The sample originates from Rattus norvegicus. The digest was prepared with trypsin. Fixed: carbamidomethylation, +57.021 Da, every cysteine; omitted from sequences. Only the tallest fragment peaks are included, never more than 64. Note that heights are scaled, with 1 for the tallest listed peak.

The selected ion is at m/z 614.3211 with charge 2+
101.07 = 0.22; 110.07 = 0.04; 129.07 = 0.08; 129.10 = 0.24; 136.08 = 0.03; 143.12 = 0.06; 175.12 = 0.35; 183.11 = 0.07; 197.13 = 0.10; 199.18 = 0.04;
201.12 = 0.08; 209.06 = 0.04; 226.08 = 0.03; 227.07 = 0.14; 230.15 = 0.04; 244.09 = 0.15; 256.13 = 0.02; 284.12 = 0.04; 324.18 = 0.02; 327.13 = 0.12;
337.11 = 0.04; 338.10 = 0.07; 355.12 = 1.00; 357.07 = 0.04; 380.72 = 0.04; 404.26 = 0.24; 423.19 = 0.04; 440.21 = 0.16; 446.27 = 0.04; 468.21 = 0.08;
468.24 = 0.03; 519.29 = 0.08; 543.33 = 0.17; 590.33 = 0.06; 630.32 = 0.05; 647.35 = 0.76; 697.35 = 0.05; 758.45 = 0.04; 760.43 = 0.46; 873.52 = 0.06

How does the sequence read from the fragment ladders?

Precursor m/z 614.3211 at 2+ works out to 1226.628 Da neutral mass.

y ions in order from the C-terminus, measured from water plus a proton (19.018):
y1 175.12: +156.10 = R
y3 404.26: +229.14 = a mass that would fit K + T
y4 519.29: +115.03 = D
y5 590.33: +71.04 = A
y6 647.35: +57.02 = G
y7 760.43: +113.08 = L/I
y8 873.52: +113.09 = L/I
From the last y ion to the intact peptide (MH+): 354.11 = an unresolved gap

The b ladder begins at 1.007 (a proton) and is read from the N-terminus:
b? 227.07: +226.06 = an unresolved gap
b? 355.12: +128.05 = Q
b? 468.21: +113.09 = L/I

Reading, N- to C-terminus: <226.06>QLLGAD<229.14>R (unresolved stretches are given as masses). Read L as L or I.

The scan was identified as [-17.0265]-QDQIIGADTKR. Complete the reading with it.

Gap 226.06 -> [-17.0265]-QD (226.059)
Gap 229.14 -> TK (229.143)
Calculated mass 1226.626 Da; observed 1226.628 Da.

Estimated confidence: 99%
Ions assigned: 101.07 = imm. Q, 129.07 = int. GA, 175.12 = y1+, 209.06 = b2-H2O+, 227.07 = b2+, 230.15 = int. TK, 244.09 = int. DQ, 324.18 = y6++, 327.13 = a3+, 337.11 = b3-H2O+, 338.10 = b3-NH3+, 355.12 = b3+, 380.72 = y7++, 404.26 = y3+, 440.21 = a4+, 468.21 = b4+, 519.29 = y4+, 590.33 = y5+, 630.32 = y6-NH3+, 647.35 = y6+, 760.43 = y7+, 873.52 = y8+